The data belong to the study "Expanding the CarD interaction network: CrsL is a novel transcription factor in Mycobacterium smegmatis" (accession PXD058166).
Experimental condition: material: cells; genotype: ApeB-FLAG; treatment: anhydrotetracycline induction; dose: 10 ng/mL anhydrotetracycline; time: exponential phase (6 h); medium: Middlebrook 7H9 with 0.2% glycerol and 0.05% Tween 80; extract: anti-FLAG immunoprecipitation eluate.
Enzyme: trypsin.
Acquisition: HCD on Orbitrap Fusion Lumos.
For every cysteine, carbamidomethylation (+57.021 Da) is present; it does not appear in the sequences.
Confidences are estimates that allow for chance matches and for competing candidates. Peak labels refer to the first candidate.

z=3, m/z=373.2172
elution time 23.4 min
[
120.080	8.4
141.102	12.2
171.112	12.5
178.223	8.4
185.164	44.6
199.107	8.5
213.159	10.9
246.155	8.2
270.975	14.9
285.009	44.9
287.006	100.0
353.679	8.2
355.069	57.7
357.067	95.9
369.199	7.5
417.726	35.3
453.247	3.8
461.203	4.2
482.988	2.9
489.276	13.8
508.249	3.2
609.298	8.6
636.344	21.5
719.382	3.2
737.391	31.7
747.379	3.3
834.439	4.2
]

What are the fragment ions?
y4: 489.276
y5: 636.344
y6: 737.391
y6^2: 369.199
y7: 834.439
y7^2: 417.726
y8^2: 453.247
b2: 213.159
y6-H2O: 719.382
a2: 185.164
int. PTFD: 461.203
immonium F: 120.080

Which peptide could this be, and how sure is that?
LVAPTFDARK (prob. 99%)